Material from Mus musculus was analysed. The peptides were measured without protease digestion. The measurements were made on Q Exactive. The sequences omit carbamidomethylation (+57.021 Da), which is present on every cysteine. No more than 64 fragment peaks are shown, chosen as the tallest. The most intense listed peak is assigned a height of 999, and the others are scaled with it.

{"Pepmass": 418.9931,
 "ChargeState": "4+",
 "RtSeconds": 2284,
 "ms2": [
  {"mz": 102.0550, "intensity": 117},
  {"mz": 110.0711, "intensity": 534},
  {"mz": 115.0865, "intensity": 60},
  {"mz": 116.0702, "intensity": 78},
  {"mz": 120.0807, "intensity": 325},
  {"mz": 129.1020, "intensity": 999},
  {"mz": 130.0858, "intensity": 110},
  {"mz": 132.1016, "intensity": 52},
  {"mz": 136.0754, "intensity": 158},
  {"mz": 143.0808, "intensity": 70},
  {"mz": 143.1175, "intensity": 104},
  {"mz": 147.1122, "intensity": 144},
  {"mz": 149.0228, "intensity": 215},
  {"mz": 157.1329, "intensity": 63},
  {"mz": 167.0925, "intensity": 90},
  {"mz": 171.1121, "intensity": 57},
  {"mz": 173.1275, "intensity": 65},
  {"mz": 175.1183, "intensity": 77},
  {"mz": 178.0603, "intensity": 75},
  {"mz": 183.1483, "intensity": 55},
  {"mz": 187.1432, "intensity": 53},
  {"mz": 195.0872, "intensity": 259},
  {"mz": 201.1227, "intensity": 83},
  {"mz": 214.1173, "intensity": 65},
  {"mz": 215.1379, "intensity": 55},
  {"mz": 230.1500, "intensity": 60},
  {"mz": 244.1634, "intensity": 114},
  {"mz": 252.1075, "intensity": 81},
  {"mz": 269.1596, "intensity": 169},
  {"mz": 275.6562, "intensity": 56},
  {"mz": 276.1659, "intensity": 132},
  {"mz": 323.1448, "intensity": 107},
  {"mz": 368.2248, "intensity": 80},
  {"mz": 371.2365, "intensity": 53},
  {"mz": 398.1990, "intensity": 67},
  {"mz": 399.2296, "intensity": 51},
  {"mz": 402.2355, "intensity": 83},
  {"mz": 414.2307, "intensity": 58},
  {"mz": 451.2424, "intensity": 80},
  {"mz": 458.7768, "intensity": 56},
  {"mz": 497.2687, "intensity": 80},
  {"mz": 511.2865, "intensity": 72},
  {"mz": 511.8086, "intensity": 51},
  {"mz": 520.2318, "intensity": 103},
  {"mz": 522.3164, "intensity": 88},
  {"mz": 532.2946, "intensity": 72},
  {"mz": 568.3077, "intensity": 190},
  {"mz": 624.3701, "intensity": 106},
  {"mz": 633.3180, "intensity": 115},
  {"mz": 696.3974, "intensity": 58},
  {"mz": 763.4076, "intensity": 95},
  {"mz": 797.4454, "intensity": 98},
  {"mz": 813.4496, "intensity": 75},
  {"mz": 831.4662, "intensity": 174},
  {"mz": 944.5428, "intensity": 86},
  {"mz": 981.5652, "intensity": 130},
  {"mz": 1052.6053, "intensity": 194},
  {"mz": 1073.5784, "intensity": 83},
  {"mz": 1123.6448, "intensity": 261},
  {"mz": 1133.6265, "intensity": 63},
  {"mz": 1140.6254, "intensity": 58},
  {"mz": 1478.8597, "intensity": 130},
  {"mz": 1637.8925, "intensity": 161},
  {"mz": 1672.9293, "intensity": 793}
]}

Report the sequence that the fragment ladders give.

Precursor (4+) at m/z 418.9931: neutral mass 1671.943 Da.

Start at 19.018 (water plus a proton) and follow the y series from the C-terminus:
y1 132.1016: +113.0838 = L/I
y2 269.1596: +137.0580 = H
y3 398.1990: +129.0394 = E
y4 497.2687: +99.0697 = V
y5 568.3077: +71.0390 = A
y6 696.3974: +128.0897 = K
y7 797.4454: +101.0480 = T
y9 981.5652: +184.1198 = a gap that could be A + L/I
y10 1052.6053: +71.0401 = A
y11 1123.6448: +71.0395 = A
y(n) 1478.8597: +355.2149 = an unread stretch
From the final y ion to the whole peptide (MH+): 194.09 = a gap that could be G + H, or P + P

b series (read from the N-terminus; start 1.007, a proton):
b2 195.0872: +194.0799 = a gap that could be G + H
b3 252.1075: +57.0203 = G
b4 323.1448: +71.0373 = A
b5 451.2424: +128.0976 = K
b(n) 763.4076: +312.1652 = an unread stretch

Joining the ladders at b 451.2424 and y 1123.6448: 99.07 = V
Joining the ladders at b 763.4076 and y 981.5652: 71.01 = A
Joining the ladders at b 763.4076 and y 797.4454: 113.10 = L/I

Putting the steps together: [gap 194.0799]GAKVAAALTKAVEHL. This is not a full sequence. Leu and Ile weigh the same, so both are written L.

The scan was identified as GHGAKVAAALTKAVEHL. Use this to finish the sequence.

194.0799: GH, 194.080 by calculation
Its calculated mass is 1671.942 Da, and the precursor gives 1671.943.

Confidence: 99%
Peak identities: 102.0550: immonium E, 110.0711: immonium H, 132.1016: y1, 167.0925: a2, 195.0872: b2, 214.1173: internal-AAA, 252.1075: b3, 269.1596: y2, 275.6562: b6^2+, 323.1448: b4, 398.1990: y3, 399.2296: y7^2+, 451.2424: b5, 497.2687: y4, 532.2946: b6-18, 568.3077: y5, 696.3974: y6, 763.4076: b9, 797.4454: y7, 981.5652: y9, 1052.6053: y10, 1123.6448: y11, 1478.8597: y15, 1672.9293: precursor